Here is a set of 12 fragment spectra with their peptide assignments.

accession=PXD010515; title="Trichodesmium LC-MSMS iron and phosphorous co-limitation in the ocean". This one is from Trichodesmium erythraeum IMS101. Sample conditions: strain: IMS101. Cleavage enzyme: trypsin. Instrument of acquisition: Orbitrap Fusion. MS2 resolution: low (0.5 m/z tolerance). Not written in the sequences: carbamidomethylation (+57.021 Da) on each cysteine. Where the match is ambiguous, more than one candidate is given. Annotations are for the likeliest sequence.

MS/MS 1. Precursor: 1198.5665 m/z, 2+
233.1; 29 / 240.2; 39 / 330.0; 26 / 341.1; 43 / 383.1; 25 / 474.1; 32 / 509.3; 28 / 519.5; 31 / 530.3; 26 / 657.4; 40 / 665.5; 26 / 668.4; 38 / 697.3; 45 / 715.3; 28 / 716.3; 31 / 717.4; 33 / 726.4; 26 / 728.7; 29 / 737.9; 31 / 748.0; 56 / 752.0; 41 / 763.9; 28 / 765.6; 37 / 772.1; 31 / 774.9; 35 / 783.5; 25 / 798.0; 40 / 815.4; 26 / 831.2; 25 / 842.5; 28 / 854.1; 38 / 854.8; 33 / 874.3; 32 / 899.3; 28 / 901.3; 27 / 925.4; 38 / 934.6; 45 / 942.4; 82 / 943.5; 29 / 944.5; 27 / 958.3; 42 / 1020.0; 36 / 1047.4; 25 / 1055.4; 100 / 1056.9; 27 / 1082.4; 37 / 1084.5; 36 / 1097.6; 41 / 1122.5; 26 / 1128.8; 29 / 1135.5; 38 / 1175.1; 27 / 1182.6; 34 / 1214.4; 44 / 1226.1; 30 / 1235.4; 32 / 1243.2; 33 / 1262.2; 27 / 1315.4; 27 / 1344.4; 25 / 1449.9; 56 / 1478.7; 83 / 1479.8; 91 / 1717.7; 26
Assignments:
- b4-H2O+, 383.1
- b5+, 530.3
- y6+, 716.3
- b8-NH3+, 901.3
- y8+, 942.4
- y8+ iso1, 943.5
- y9+, 1055.4
- y12+, 1478.7
- y12+ iso1, 1479.8
- y14-H2O+, 1717.7
First choice: LASEEMEKPYYIPENCPIGR (0.90)

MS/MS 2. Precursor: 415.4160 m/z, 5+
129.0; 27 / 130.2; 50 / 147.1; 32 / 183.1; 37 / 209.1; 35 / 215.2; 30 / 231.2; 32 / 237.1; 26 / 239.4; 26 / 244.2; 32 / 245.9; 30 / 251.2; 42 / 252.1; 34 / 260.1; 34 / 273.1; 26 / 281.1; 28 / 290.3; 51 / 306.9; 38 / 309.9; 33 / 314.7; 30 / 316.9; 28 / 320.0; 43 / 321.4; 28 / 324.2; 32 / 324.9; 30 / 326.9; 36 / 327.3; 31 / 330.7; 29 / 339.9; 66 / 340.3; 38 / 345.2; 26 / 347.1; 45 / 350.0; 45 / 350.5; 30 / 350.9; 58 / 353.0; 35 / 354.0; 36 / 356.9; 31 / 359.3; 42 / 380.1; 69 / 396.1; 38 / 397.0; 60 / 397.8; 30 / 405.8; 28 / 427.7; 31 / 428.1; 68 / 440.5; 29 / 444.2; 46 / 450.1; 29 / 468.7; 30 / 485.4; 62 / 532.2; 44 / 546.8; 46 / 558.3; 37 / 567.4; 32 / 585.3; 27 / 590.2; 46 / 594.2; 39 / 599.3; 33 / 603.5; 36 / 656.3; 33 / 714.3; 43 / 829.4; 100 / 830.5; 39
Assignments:
- y1-H2O+, 129.0
- y1+, 147.1
- y2+, 260.1
- y12++, 546.8
- y5+, 585.3
- y6+, 656.3
First choice: VIHTYHTEGAGGGHAPDIIK (0.99)

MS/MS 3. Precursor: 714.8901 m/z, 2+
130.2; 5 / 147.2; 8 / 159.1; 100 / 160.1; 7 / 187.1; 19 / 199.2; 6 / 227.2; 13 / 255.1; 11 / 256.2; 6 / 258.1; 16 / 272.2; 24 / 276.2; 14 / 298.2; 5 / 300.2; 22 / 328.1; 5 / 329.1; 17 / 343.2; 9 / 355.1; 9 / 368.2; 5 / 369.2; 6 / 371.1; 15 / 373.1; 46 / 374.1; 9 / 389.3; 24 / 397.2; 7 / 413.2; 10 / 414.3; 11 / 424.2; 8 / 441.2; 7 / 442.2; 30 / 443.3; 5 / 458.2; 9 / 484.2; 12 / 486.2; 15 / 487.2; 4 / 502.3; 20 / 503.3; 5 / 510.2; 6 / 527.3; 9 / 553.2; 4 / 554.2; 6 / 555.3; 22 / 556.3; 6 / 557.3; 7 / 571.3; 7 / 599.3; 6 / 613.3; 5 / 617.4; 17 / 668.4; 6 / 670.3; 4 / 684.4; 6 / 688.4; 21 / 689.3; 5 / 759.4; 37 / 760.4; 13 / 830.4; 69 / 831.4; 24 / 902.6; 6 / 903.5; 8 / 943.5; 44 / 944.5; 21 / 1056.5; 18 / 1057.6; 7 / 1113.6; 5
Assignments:
- y1+, 147.2
- b2+, 187.1
- y2-H2O+, 258.1
- y2+, 276.2
- b3-H2O+, 355.1
- y3-H2O+ or y7-H2O++, 371.1
- b3+, 373.1
- b3+ iso1, 374.1
- y3+, 389.3
- a4+, 458.2
- y4-H2O+, 484.2
- b4+, 486.2
- b4+ iso1, 487.2
- y4+, 502.3
- y4+ iso1, 503.3
- a5+, 571.3
- y5+, 617.4
- y6+, 688.4
- y6+ iso1, 689.3
- y7+, 759.4
- y7+ iso1, 760.4
- y8+, 830.4
- y8+ iso1, 831.4
- y9+, 943.5
- y9+ iso1, 944.5
- y10+, 1056.5
- y10+ iso1, 1057.6
First choice: GEWLLAAADILEK (0.99)

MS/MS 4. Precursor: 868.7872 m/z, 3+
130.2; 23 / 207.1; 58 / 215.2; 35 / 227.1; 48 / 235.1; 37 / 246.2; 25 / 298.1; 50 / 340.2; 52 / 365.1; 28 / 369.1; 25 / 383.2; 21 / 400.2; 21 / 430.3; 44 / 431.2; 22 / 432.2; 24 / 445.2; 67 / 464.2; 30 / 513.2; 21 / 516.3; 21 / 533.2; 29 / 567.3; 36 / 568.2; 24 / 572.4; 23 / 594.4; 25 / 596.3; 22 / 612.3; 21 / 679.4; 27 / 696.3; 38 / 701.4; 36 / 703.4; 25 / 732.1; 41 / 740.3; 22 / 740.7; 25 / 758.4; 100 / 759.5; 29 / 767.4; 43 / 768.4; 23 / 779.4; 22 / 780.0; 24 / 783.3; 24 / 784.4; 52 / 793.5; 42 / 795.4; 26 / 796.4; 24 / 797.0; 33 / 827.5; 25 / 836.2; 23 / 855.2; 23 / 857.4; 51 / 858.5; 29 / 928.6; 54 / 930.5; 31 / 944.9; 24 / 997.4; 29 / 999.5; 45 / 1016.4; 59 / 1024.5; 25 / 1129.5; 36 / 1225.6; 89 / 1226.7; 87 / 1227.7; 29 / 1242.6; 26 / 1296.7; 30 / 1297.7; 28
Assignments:
- a2+, 207.1
- b2+, 235.1
- y2+, 246.2
- y4+, 430.3
- b5-H2O+, 432.2
- y7+, 701.4
- y8+, 758.4
- y8+ iso1, 759.5
- y16++, 767.4
- y17++, 795.4
- y18-H2O++, 836.2
- y9+, 857.4
- y9+ iso1, 858.5
- y10+, 928.6
- b10-H2O+, 997.4
- y11+, 999.5
- y13+, 1225.6
- y14+, 1296.7
- y14+ iso1, 1297.7
First choice: FSGGTYGM(ox)VVGHVAPEAAVGGTIALVK (0.90)

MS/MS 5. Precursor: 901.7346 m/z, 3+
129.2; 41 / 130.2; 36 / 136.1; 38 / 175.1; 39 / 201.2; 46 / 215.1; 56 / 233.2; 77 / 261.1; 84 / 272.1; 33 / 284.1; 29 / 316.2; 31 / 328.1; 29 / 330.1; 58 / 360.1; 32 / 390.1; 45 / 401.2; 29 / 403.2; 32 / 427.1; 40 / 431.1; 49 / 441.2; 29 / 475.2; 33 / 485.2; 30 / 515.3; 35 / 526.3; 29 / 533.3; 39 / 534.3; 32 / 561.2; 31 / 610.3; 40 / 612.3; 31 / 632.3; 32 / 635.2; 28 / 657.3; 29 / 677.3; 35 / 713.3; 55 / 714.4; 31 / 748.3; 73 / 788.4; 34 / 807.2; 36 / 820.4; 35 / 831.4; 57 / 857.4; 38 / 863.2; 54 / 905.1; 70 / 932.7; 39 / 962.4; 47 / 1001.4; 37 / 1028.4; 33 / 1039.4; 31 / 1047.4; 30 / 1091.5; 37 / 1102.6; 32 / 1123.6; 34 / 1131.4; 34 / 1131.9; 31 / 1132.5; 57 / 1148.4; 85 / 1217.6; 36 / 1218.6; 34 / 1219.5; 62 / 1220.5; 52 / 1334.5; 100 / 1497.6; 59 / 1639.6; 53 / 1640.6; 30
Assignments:
- Y immonium, 136.1
- y1+, 175.1
- a2+, 233.2
- b2+, 261.1
- b3+, 390.1
- y3+, 427.1
- y11++, 610.3
- y5+, 677.3
- y6+, 748.3
- b15++, 807.2
- y15++ or b7+, 820.4
- y7+, 863.2
- y8+, 962.4
- b9-NH3+, 1047.4
- y9+, 1091.5
- y10+, 1148.4
- y11+, 1219.5
- y11+ iso1, 1220.5
- y12+, 1334.5
- y13+, 1497.6
- y15+, 1639.6
- y15+ iso1, 1640.6
First choice: LFETAEEMIAAYDAGEVDAYSHDR (0.99)

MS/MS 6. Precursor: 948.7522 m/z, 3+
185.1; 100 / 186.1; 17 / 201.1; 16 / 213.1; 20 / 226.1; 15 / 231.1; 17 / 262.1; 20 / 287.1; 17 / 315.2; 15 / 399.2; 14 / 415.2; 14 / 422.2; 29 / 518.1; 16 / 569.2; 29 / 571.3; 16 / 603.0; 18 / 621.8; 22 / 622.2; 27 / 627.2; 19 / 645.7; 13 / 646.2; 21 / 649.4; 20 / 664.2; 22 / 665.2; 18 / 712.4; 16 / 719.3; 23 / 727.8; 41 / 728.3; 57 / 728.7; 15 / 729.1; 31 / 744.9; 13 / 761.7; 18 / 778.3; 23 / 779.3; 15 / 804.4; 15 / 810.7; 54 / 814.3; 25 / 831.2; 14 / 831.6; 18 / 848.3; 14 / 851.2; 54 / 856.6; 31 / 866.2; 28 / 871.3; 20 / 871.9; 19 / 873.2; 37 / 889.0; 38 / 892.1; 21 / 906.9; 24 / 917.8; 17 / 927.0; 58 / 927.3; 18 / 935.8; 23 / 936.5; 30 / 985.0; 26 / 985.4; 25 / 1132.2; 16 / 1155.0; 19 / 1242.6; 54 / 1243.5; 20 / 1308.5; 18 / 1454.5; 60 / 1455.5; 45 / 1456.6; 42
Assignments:
- a2+, 185.1
- b2+, 213.1
- y2+, 262.1
- a4+, 415.2
- y3+, 422.2
- y4+, 569.2
- y10++, 621.8
- b12++, 645.7
- y12++, 728.3
- y13++, 778.3
- y14++, 814.3
- y7-H2O+ or a8+, 848.3
- y7+, 866.2
- y15++, 871.3
- y16++, 935.8
- y17++, 985.0
- y10+, 1242.6
- y10+ iso1, 1243.5
- y12+, 1454.5
- y12+ iso1, 1455.5
First choice: VIDDDGNFVENATPDGYRPEAFCDK (0.99)

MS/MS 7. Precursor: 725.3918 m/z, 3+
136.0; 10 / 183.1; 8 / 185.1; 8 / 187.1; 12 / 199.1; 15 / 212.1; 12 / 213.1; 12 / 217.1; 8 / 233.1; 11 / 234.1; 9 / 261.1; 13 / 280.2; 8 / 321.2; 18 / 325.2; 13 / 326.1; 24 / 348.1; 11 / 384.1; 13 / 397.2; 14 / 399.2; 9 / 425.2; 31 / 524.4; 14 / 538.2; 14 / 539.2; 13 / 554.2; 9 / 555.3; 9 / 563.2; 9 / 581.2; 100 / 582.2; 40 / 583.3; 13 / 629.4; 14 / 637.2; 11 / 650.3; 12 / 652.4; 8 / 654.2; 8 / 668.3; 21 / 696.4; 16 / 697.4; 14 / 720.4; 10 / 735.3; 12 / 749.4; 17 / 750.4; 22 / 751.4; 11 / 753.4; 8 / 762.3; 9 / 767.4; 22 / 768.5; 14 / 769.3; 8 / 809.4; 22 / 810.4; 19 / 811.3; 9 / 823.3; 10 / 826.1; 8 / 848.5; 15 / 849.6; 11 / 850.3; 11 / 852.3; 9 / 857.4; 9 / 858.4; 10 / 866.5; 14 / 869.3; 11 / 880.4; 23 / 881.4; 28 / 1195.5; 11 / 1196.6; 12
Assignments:
- Y immonium, 136.0
- y2-NH3+, 217.1
- y2+, 234.1
- y3+, 321.2
- b3-NH3+, 326.1
- b5-NH3+, 538.2
- y5+, 581.2
- y5+ iso1, 582.2
- b6-H2O+, 650.3
- b6+, 668.3
- y6+, 696.4
- b7-H2O+, 749.4
- b7-NH3+, 750.4
- b7-NH3+ iso1, 751.4
- b7+, 767.4
- b7+ iso1, 768.5
- y7+, 809.4
- b8+, 866.5
- y8+, 880.4
- y11+, 1195.5
First choice: QTIPDIVVITDVALDPYSSK (0.99)

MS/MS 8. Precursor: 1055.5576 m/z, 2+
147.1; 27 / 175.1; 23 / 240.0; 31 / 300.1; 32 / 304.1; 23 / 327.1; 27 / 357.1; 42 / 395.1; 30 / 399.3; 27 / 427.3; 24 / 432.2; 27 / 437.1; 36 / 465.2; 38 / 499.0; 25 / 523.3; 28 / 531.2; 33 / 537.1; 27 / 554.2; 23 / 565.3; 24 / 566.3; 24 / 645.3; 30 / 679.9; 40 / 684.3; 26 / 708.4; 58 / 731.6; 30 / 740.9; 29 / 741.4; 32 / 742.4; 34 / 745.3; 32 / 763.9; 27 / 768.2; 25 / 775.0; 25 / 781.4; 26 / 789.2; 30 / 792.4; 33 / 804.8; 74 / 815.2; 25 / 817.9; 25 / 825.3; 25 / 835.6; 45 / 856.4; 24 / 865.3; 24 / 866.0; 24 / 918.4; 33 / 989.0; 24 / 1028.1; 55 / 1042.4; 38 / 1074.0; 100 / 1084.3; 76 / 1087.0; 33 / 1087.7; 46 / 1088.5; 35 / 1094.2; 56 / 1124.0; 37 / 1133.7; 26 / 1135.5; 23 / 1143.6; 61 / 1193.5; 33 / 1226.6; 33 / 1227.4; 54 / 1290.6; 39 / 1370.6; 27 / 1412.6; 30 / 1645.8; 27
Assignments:
- y1+, 147.1
- a3+, 300.1
- y4+, 432.2
- b4+, 465.2
- b12++, 645.3
- y6+, 708.4
- y14++, 775.0
- a7+, 792.4
- y8+, 918.4
- y12+, 1290.6
- y15+, 1645.8
First choice: TIIHPEEGVSEPLYLGEVK (0.90)

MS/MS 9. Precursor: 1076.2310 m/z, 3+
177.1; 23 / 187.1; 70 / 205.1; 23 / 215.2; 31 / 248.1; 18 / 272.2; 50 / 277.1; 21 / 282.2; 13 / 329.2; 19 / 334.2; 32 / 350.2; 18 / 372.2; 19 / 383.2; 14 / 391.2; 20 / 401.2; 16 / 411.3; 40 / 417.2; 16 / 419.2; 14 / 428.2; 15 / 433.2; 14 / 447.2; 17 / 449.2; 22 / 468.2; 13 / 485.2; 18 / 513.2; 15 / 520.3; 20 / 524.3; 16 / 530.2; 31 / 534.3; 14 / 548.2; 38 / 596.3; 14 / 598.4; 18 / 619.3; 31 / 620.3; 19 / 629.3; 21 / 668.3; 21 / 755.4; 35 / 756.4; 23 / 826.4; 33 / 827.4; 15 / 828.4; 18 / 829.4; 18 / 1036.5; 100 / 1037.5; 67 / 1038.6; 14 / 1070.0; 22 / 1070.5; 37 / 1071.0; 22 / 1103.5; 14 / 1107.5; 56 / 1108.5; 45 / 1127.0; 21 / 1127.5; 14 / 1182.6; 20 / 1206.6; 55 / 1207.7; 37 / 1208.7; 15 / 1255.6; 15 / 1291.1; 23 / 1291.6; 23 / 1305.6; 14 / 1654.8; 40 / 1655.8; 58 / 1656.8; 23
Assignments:
- a2+, 187.1
- b2+, 215.2
- y2+, 248.1
- b3+, 272.2
- a4+, 391.2
- b4-H2O+, 401.2
- y3+, 411.3
- b4+, 419.2
- a5+ or y15+++, 520.3
- y4+, 524.3
- b5-H2O+, 530.2
- b5+, 548.2
- a6+, 619.3
- b6-H2O+, 629.3
- y6+, 668.3
- y7+, 755.4
- y8+, 826.4
- y8+ iso1, 827.4
- y16++, 828.4
- b8-H2O+, 829.4
- y10+, 1036.5
- y10+ iso1, 1037.5
- y20++, 1070.0
- y11+, 1107.5
- y11+ iso1, 1108.5
- y21++, 1127.0
- b11-H2O+, 1127.5
- y12+, 1206.6
- y12+ iso1, 1207.7
- y23++, 1255.6
- y24++, 1291.1
- y13+, 1305.6
- y16+, 1654.8
First choice: TLGFEVAEQLGWQLPDHVVAPIASGSLYTK (0.99)

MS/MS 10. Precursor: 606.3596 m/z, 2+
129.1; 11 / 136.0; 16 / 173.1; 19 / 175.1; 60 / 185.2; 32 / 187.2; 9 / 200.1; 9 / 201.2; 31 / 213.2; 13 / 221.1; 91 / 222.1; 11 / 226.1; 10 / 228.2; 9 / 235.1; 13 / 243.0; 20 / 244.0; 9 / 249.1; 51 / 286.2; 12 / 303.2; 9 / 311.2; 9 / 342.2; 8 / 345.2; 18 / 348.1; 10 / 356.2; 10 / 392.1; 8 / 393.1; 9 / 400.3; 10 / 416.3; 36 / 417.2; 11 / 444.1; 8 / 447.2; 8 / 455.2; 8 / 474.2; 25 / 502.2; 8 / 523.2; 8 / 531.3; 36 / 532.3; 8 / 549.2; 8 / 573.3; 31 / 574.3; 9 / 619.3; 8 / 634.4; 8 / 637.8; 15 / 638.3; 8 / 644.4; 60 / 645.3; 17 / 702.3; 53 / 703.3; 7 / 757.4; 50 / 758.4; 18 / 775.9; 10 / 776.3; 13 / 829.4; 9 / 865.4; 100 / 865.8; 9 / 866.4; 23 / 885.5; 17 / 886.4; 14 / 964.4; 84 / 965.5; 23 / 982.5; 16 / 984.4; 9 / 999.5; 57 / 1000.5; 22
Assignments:
- y1+, 175.1
- a2+, 185.2
- b2+, 213.2
- y2+, 303.2
- y3+, 416.3
- y3+ iso1, 417.2
- b4+, 455.2
- y4+, 531.3
- y4+ iso1, 532.3
- y5+, 644.4
- y5+ iso1, 645.3
- y6+, 757.4
- y6+ iso1, 758.4
- y7+, 885.5
- y8-NH3+, 982.5
- y8+, 999.5
- y8+ iso1, 1000.5
First choice: LVNQLLDLQR (0.99)

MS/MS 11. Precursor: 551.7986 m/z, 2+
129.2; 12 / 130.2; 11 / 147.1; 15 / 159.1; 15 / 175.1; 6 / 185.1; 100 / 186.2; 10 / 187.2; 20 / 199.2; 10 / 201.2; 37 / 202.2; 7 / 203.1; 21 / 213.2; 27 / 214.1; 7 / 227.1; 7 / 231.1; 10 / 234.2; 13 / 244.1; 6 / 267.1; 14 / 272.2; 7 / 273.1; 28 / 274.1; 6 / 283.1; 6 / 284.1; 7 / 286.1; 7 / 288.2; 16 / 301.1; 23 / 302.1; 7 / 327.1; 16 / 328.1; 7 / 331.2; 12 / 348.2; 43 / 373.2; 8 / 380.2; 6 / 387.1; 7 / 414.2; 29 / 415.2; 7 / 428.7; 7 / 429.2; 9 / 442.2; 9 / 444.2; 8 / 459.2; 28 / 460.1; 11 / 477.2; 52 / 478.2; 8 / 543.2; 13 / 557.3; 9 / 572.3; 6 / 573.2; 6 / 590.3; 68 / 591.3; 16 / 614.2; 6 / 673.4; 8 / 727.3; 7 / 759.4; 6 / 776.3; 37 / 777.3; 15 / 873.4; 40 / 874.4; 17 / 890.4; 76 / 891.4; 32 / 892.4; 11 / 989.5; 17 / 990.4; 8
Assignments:
- y1+, 147.1
- W immonium, 159.1
- a2+, 185.1
- b2+, 213.2
- y2+, 234.2
- b3+, 327.1
- y3-NH3+, 331.2
- y3+, 348.2
- y4-H2O+, 459.2
- y4+, 477.2
- y4+ iso1, 478.2
- y5-H2O+, 572.3
- y5+, 590.3
- y5+ iso1, 591.3
- a6+, 727.3
- y6-NH3+, 759.4
- y6+, 776.3
- y6+ iso1, 777.3
- y7-NH3+, 873.4
- y7-NH3+ iso1, 874.4
- y7+, 890.4
- y7+ iso1, 891.4
- y8+, 989.5
- y8+ iso1, 990.4
First choice: IVNWIENSK (0.99)

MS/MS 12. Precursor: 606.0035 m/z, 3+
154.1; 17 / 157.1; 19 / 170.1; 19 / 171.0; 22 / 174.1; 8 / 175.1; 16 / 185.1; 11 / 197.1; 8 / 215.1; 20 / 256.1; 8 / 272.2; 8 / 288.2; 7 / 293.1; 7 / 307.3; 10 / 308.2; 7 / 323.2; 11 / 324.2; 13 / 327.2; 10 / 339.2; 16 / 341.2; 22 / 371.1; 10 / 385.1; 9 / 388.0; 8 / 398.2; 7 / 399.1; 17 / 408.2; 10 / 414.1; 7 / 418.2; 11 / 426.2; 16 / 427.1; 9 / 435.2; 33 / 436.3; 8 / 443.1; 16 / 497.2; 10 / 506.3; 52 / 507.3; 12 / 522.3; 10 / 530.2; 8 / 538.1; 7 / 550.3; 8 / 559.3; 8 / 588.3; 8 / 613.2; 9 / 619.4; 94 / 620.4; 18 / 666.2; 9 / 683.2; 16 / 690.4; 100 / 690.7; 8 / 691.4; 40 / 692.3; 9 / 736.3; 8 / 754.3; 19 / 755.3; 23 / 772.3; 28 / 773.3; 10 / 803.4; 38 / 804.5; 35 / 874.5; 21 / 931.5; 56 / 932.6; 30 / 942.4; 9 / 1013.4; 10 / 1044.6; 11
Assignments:
- y1+, 175.1
- a2+, 215.1
- y2+, 288.2
- b3-H2O+, 339.2
- y3-NH3+, 418.2
- b4-H2O+, 426.2
- y3+, 435.2
- y3+ iso1, 436.3
- b9++, 443.1
- b5-H2O+, 497.2
- y4+, 506.3
- b6-NH3+, 613.2
- y5+, 619.4
- y5+ iso1, 620.4
- b7-H2O+, 683.2
- y6+, 690.4
- b8-H2O+, 754.3
- b8-NH3+, 755.3
- b8+, 772.3
- b8+ iso1, 773.3
- y7+, 803.4
- y8+, 874.5
- y9+, 931.5
- y9+ iso1, 932.6
- b10+, 942.4
- b11+, 1013.4
- y10+, 1044.6
First choice: EINSADAALGAIALAFLR (0.99)